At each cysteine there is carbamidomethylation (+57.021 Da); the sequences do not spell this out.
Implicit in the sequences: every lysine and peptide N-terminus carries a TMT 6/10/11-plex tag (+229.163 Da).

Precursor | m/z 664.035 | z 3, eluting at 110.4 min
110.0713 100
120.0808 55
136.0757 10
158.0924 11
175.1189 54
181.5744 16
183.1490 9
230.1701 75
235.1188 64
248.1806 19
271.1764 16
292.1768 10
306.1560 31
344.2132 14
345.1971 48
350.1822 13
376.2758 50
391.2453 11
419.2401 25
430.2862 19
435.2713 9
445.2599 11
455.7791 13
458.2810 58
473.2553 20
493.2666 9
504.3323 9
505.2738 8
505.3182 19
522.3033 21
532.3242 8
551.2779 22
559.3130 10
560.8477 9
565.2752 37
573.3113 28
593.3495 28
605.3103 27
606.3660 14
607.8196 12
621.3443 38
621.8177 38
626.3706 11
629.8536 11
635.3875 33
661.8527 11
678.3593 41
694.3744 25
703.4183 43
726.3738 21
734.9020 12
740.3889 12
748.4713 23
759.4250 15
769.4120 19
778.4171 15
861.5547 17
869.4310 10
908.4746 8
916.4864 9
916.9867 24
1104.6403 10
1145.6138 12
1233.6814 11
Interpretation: NEQRENELIISFLR (prob. 0.99)
Mods: only the fixed ones; Molecular formula: C84[13C]4H145N24[15N]O27; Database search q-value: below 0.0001; Species: Mus musculus; Neutral mass: 1989.083 Da; Residues whose order the peaks leave open: Q3-R4, N6-E7, F12-L13
Annotated peaks: {"120.0808": "imm(F)", "158.0924": "y1-NH3", "175.1189": "y1", "230.1701": "intact tag", "271.1764": "y2-NH3", "344.2132": "b1", "435.2713": "y3", "445.2599": "a2", "473.2553": "b2", "505.2738": "y4-NH3", "522.3033": "y4", "565.2752": "b7 2+", "621.8177": "b8 2+", "635.3875": "y5", "678.3593": "b9 2+", "734.9020": "b10 2+", "740.3889": "b4-NH3", "748.4713": "y6", "759.4250": "y12 2+", "769.4120": "b11-H2O 2+", "778.4171": "b11 2+", "861.5547": "y7", "869.4310": "b5-NH3", "1104.6403": "y9", "1233.6814": "y10"}

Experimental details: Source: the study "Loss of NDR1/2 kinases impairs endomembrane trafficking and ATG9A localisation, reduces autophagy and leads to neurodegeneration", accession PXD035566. The sample originates from Mus musculus. Proteins were cut into peptides with trypsin. Recorded with HCD fragmentation (instrument: Orbitrap Eclipse).